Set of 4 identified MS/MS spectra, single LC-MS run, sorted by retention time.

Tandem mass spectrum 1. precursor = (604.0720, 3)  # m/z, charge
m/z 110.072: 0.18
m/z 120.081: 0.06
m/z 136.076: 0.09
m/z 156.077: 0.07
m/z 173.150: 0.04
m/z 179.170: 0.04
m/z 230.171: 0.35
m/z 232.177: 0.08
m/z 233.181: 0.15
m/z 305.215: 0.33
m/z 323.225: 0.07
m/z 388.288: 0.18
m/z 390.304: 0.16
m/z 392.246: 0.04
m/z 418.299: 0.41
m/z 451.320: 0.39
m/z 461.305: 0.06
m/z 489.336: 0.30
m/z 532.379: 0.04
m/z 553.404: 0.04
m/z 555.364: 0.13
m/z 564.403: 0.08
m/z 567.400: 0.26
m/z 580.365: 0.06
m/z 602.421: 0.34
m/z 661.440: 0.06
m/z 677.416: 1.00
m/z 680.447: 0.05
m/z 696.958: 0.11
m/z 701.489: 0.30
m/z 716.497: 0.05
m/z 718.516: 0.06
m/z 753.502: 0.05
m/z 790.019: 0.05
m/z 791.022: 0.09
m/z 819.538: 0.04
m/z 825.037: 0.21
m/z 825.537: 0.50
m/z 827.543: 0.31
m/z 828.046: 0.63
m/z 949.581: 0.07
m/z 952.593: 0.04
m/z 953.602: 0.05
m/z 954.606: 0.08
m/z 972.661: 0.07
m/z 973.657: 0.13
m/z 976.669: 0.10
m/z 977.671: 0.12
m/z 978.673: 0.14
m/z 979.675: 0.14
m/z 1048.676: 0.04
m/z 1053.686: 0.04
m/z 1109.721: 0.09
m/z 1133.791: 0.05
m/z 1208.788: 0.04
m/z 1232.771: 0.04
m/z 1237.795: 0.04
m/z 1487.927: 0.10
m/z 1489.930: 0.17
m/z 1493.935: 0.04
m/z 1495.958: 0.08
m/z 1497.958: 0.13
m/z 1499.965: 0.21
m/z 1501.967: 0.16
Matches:
- [TMTpro]-LALEK[TMTpro]VPK[TMTpro]	good, 90%
Modifications: a TMTpro tag on the N-terminus, a TMTpro tag on K5 and a TMTpro tag on K8; Calculated mass: 1809.1909 Da; Explained intensity: 23%; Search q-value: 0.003
Interpreted peaks:
m/z 110.072: 0.18 (unknown)
m/z 120.081: 0.06 (unknown)
m/z 136.076: 0.09 (unknown)
m/z 156.077: 0.07 (unknown)
m/z 173.150: 0.04 (unknown)
m/z 179.170: 0.04 (unknown)
m/z 230.171: 0.35 (unknown)
m/z 232.177: 0.08 (unknown)
m/z 233.181: 0.15 (unknown)
m/z 305.215: 0.33 (tag ion)
m/z 323.225: 0.07 (unknown)
m/z 388.288: 0.18 (unknown)
m/z 390.304: 0.16 (a1)
m/z 392.246: 0.04 (unknown)
m/z 418.299: 0.41 (b1)
m/z 451.320: 0.39 (y1)
m/z 461.305: 0.06 (unknown)
m/z 489.336: 0.30 (b2)
m/z 532.379: 0.04 (unknown)
m/z 553.404: 0.04 (unknown)
m/z 555.364: 0.13 (unknown)
m/z 564.403: 0.08 (unknown)
m/z 567.400: 0.26 (unknown)
m/z 580.365: 0.06 (unknown)
m/z 602.421: 0.34 (b3)
m/z 661.440: 0.06 (y6^2+)
m/z 677.416: 1.00 (unknown)
m/z 680.447: 0.05 (b7^2+)
m/z 696.958: 0.11 (y7^2+)
m/z 701.489: 0.30 (unknown)
m/z 716.497: 0.05 (unknown)
m/z 718.516: 0.06 (unknown)
m/z 753.502: 0.05 (unknown)
m/z 790.019: 0.05 (unknown)
m/z 791.022: 0.09 (unknown)
m/z 819.538: 0.04 (unknown)
m/z 825.037: 0.21 (unknown)
m/z 825.537: 0.50 (unknown)
m/z 827.543: 0.31 (unknown)
m/z 828.046: 0.63 (unknown)
m/z 949.581: 0.07 (unknown)
m/z 952.593: 0.04 (unknown)
m/z 953.602: 0.05 (unknown)
m/z 954.606: 0.08 (unknown)
m/z 972.661: 0.07 (unknown)
m/z 973.657: 0.13 (unknown)
m/z 976.669: 0.10 (unknown)
m/z 977.671: 0.12 (unknown)
m/z 978.673: 0.14 (unknown)
m/z 979.675: 0.14 (unknown)
m/z 1048.676: 0.04 (unknown)
m/z 1053.686: 0.04 (unknown)
m/z 1109.721: 0.09 (unknown)
m/z 1133.791: 0.05 (unknown)
m/z 1208.788: 0.04 (y5)
m/z 1232.771: 0.04 (unknown)
m/z 1237.795: 0.04 (unknown)
m/z 1487.927: 0.10 (unknown)
m/z 1489.930: 0.17 (unknown)
m/z 1493.935: 0.04 (unknown)
m/z 1495.958: 0.08 (unknown)
m/z 1497.958: 0.13 (unknown)
m/z 1499.965: 0.21 (unknown)
m/z 1501.967: 0.16 (unknown)

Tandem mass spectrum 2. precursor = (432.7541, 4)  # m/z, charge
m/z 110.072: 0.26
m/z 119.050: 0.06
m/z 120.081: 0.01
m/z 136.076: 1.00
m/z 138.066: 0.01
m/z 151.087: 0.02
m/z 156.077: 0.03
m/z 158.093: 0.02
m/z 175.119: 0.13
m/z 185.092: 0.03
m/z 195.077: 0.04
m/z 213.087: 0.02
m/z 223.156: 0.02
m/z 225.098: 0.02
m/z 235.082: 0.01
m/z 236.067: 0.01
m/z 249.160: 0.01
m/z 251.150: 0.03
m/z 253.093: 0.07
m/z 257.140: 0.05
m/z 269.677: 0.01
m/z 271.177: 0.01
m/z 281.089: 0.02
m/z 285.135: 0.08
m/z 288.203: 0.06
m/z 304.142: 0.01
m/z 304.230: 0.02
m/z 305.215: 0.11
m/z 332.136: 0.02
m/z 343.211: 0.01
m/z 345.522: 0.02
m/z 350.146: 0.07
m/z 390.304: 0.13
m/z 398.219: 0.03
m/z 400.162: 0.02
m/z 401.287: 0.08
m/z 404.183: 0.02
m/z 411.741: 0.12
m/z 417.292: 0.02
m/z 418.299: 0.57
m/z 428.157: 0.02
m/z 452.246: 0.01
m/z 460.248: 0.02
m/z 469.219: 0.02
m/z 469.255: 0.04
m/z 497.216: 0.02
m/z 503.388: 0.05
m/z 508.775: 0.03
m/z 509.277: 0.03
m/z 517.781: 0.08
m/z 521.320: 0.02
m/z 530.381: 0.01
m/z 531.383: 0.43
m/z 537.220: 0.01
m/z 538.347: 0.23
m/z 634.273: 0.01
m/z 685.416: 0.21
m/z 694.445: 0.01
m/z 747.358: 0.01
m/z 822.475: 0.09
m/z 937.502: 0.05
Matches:
- [TMTpro]-LLYPDHFHLLR	firm, 99%
Modifications: a TMTpro tag on the N-terminus; Calculated mass: 1726.9844 Da; Explained intensity: 92%; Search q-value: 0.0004
Interpreted peaks:
m/z 110.072: 0.26 (H immonium)
m/z 119.050: 0.06 (unknown)
m/z 120.081: 0.01 (F immonium)
m/z 136.076: 1.00 (Y immonium)
m/z 138.066: 0.01 (unknown)
m/z 151.087: 0.02 (unknown)
m/z 156.077: 0.03 (unknown)
m/z 158.093: 0.02 (y1-17)
m/z 175.119: 0.13 (y1)
m/z 185.092: 0.03 (internal-PD-28)
m/z 195.077: 0.04 (unknown)
m/z 213.087: 0.02 (internal-PD)
m/z 223.156: 0.02 (internal-HL-28)
m/z 225.098: 0.02 (internal-DH-28)
m/z 235.082: 0.01 (unknown)
m/z 236.067: 0.01 (unknown)
m/z 249.160: 0.01 (unknown)
m/z 251.150: 0.03 (internal-HL)
m/z 253.093: 0.07 (internal-DH)
m/z 257.140: 0.05 (internal-HF-28)
m/z 269.677: 0.01 (y4^2+)
m/z 271.177: 0.01 (y2-17)
m/z 281.089: 0.02 (unknown)
m/z 285.135: 0.08 (internal-HF)
m/z 288.203: 0.06 (y2)
m/z 304.142: 0.01 (unknown)
m/z 304.230: 0.02 (unknown)
m/z 305.215: 0.11 (tag ion)
m/z 332.136: 0.02 (unknown)
m/z 343.211: 0.01 (y5^2+)
m/z 345.522: 0.02 (y8^3+)
m/z 350.146: 0.07 (internal-PDH)
m/z 390.304: 0.13 (a1)
m/z 398.219: 0.03 (internal-FHL)
m/z 400.162: 0.02 (internal-DHF)
m/z 401.287: 0.08 (y3)
m/z 404.183: 0.02 (unknown)
m/z 411.741: 0.12 (y6^2+)
m/z 417.292: 0.02 (unknown)
m/z 418.299: 0.57 (b1)
m/z 428.157: 0.02 (unknown)
m/z 452.246: 0.01 (unknown)
m/z 460.248: 0.02 (y7-18^2+)
m/z 469.219: 0.02 (unknown)
m/z 469.255: 0.04 (y7^2+)
m/z 497.216: 0.02 (internal-PDHF)
m/z 503.388: 0.05 (a2)
m/z 508.775: 0.03 (y8-18^2+)
m/z 509.277: 0.03 (y8-18^2+ M+1)
m/z 517.781: 0.08 (y8^2+)
m/z 521.320: 0.02 (y4-17)
m/z 530.381: 0.01 (unknown)
m/z 531.383: 0.43 (b2)
m/z 537.220: 0.01 (internal-DHFH)
m/z 538.347: 0.23 (y4)
m/z 634.273: 0.01 (internal-PDHFH)
m/z 685.416: 0.21 (y5)
m/z 694.445: 0.01 (b3)
m/z 747.358: 0.01 (internal-PDHFHL)
m/z 822.475: 0.09 (y6)
m/z 937.502: 0.05 (y7)

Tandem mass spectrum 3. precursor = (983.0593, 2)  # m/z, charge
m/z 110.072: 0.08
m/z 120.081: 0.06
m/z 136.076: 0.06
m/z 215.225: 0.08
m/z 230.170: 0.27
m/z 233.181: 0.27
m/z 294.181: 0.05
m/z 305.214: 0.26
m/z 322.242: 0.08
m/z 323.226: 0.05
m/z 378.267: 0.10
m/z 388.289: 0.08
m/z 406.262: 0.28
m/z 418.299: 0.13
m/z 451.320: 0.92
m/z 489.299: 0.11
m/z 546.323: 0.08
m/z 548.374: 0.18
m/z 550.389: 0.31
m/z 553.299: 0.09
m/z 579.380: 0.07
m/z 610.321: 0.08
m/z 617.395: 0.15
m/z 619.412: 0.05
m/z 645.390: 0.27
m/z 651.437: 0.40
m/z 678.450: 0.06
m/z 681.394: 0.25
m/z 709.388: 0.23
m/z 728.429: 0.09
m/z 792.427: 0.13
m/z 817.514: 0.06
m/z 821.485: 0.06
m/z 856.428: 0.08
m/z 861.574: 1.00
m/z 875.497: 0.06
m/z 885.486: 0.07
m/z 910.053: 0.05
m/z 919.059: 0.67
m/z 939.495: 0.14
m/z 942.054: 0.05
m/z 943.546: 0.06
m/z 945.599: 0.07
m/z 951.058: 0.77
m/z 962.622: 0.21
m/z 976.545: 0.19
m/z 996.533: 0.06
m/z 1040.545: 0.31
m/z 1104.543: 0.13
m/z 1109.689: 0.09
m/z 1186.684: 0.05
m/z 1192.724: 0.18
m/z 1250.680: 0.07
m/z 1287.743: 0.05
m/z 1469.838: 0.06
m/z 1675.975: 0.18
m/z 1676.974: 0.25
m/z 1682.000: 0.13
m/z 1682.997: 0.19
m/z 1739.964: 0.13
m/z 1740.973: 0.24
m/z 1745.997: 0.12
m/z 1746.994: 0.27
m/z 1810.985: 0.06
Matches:
- [TMTpro]-TM[Oxidation]GVM[Oxidation]FTPLTVK[TMTpro]	firm, 99%
Modifications: a TMTpro tag on the N-terminus, oxidation on M2, oxidation on M5 and a TMTpro tag on K12; Calculated mass: 1964.0972 Da; Explained intensity: 58%; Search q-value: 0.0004
Interpreted peaks:
m/z 110.072: 0.08 (unknown)
m/z 120.081: 0.06 (F immonium)
m/z 136.076: 0.06 (unknown)
m/z 215.225: 0.08 (unknown)
m/z 230.170: 0.27 (unknown)
m/z 233.181: 0.27 (unknown)
m/z 294.181: 0.05 (unknown)
m/z 305.214: 0.26 (tag ion)
m/z 322.242: 0.08 (unknown)
m/z 323.226: 0.05 (unknown)
m/z 378.267: 0.10 (a1)
m/z 388.289: 0.08 (unknown)
m/z 406.262: 0.28 (b1)
m/z 418.299: 0.13 (unknown)
m/z 451.320: 0.92 (y1)
m/z 489.299: 0.11 (b2-64)
m/z 546.323: 0.08 (b3-64)
m/z 548.374: 0.18 (unknown)
m/z 550.389: 0.31 (y2)
m/z 553.299: 0.09 (b2)
m/z 579.380: 0.07 (unknown)
m/z 610.321: 0.08 (b3)
m/z 617.395: 0.15 (unknown)
m/z 619.412: 0.05 (unknown)
m/z 645.390: 0.27 (b4-64)
m/z 651.437: 0.40 (y3)
m/z 678.450: 0.06 (unknown)
m/z 681.394: 0.25 (a4)
m/z 709.388: 0.23 (b4)
m/z 728.429: 0.09 (unknown)
m/z 792.427: 0.13 (b5-64)
m/z 817.514: 0.06 (unknown)
m/z 821.485: 0.06 (unknown)
m/z 856.428: 0.08 (b5)
m/z 861.574: 1.00 (y5)
m/z 875.497: 0.06 (unknown)
m/z 885.486: 0.07 (unknown)
m/z 910.053: 0.05 (unknown)
m/z 919.059: 0.67 (unknown)
m/z 939.495: 0.14 (b6-64)
m/z 942.054: 0.05 (unknown)
m/z 943.546: 0.06 (unknown)
m/z 945.599: 0.07 (y6-17)
m/z 951.058: 0.77 (p-64^2+)
m/z 962.622: 0.21 (y6)
m/z 976.545: 0.19 (unknown)
m/z 996.533: 0.06 (unknown)
m/z 1040.545: 0.31 (b7-64)
m/z 1104.543: 0.13 (b7)
m/z 1109.689: 0.09 (y7)
m/z 1186.684: 0.05 (unknown)
m/z 1192.724: 0.18 (y8-64)
m/z 1250.680: 0.07 (b9-64)
m/z 1287.743: 0.05 (unknown)
m/z 1469.838: 0.06 (unknown)
m/z 1675.975: 0.18 (unknown)
m/z 1676.974: 0.25 (unknown)
m/z 1682.000: 0.13 (unknown)
m/z 1682.997: 0.19 (unknown)
m/z 1739.964: 0.13 (unknown)
m/z 1740.973: 0.24 (unknown)
m/z 1745.997: 0.12 (unknown)
m/z 1746.994: 0.27 (unknown)
m/z 1810.985: 0.06 (unknown)

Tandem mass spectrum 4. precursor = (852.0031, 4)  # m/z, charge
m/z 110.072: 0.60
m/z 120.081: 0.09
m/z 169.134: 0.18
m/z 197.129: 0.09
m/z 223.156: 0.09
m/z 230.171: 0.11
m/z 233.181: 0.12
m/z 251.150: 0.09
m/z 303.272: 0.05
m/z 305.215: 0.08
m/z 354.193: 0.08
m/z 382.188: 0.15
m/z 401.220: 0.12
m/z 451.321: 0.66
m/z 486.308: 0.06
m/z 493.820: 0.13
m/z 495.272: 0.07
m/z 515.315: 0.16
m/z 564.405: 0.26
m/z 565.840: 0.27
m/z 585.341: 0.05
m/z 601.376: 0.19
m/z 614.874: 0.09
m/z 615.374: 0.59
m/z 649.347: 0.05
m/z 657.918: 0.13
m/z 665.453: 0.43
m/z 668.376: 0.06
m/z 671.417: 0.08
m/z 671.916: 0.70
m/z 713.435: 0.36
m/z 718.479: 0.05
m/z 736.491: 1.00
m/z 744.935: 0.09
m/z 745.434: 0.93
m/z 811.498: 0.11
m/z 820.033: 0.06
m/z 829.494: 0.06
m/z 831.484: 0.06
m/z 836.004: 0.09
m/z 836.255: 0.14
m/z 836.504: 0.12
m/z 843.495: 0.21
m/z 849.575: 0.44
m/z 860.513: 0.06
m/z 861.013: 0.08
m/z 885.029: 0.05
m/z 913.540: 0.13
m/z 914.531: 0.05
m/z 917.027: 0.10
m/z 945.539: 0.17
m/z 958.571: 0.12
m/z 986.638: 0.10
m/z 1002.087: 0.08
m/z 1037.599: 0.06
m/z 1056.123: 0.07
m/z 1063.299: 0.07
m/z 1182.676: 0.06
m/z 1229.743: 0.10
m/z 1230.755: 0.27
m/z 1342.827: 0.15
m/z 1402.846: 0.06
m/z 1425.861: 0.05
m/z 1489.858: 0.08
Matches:
- [TMTpro]-K[TMTpro]YETVIM[Oxidation]PVFGIATPFHIATIK[TMTpro]	firm, 99%
Modifications: a TMTpro tag on the N-terminus, a TMTpro tag on K1, oxidation on M7 and a TMTpro tag on K22; Calculated mass: 3403.9763 Da; Explained intensity: 81%; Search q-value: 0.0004
Interpreted peaks:
m/z 110.072: 0.60 (H immonium)
m/z 120.081: 0.09 (F immonium)
m/z 169.134: 0.18 (internal-PV-28)
m/z 197.129: 0.09 (internal-PV)
m/z 223.156: 0.09 (internal-HI-28)
m/z 230.171: 0.11 (unknown)
m/z 233.181: 0.12 (unknown)
m/z 251.150: 0.09 (internal-HI)
m/z 303.272: 0.05 (unknown)
m/z 305.215: 0.08 (tag ion)
m/z 354.193: 0.08 (unknown)
m/z 382.188: 0.15 (internal-PFH)
m/z 401.220: 0.12 (internal-PVFG)
m/z 451.321: 0.66 (y1)
m/z 486.308: 0.06 (unknown)
m/z 493.820: 0.13 (y6^2+)
m/z 495.272: 0.07 (internal-PFHI)
m/z 515.315: 0.16 (b3^2+)
m/z 564.405: 0.26 (y2)
m/z 565.840: 0.27 (b4^2+)
m/z 585.341: 0.05 (internal-PVFGIA)
m/z 601.376: 0.19 (unknown)
m/z 614.874: 0.09 (unknown)
m/z 615.374: 0.59 (b5^2+)
m/z 649.347: 0.05 (unknown)
m/z 657.918: 0.13 (unknown)
m/z 665.453: 0.43 (y3)
m/z 668.376: 0.06 (unknown)
m/z 671.417: 0.08 (unknown)
m/z 671.916: 0.70 (b6^2+)
m/z 713.435: 0.36 (unknown)
m/z 718.479: 0.05 (y4-18)
m/z 736.491: 1.00 (y4)
m/z 744.935: 0.09 (unknown)
m/z 745.434: 0.93 (b7^2+)
m/z 811.498: 0.11 (unknown)
m/z 820.033: 0.06 (unknown)
m/z 829.494: 0.06 (unknown)
m/z 831.484: 0.06 (unknown)
m/z 836.004: 0.09 (p-64^4+)
m/z 836.255: 0.14 (p-64^4+ M+1)
m/z 836.504: 0.12 (p-64^4+ M+2)
m/z 843.495: 0.21 (b9^2+)
m/z 849.575: 0.44 (y5)
m/z 860.513: 0.06 (y13^2+)
m/z 861.013: 0.08 (y13^2+ M+1)
m/z 885.029: 0.05 (unknown)
m/z 913.540: 0.13 (unknown)
m/z 914.531: 0.05 (unknown)
m/z 917.027: 0.10 (b10^2+)
m/z 945.539: 0.17 (b11^2+)
m/z 958.571: 0.12 (y15^2+)
m/z 986.638: 0.10 (y6)
m/z 1002.087: 0.08 (b12^2+)
m/z 1037.599: 0.06 (b13^2+)
m/z 1056.123: 0.07 (unknown)
m/z 1063.299: 0.07 (unknown)
m/z 1182.676: 0.06 (unknown)
m/z 1229.743: 0.10 (b5)
m/z 1230.755: 0.27 (y8)
m/z 1342.827: 0.15 (b6)
m/z 1402.846: 0.06 (y10)
m/z 1425.861: 0.05 (b7-64)
m/z 1489.858: 0.08 (b7)

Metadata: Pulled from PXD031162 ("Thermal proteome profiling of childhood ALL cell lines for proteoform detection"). Organism of origin: Homo sapiens. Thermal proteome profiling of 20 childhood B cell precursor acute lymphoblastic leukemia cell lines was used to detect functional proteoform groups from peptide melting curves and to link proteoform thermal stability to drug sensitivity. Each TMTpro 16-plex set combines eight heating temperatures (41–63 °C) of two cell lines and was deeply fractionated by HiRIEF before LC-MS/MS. Sample details: material: cells; health: childhood B cell precursor acute lymphoblastic leukemia; extract: soluble protein after heat treatment; fraction: 55. Protease: trypsin. Precursors were fragmented using HCD; instrument: Q Exactive HF.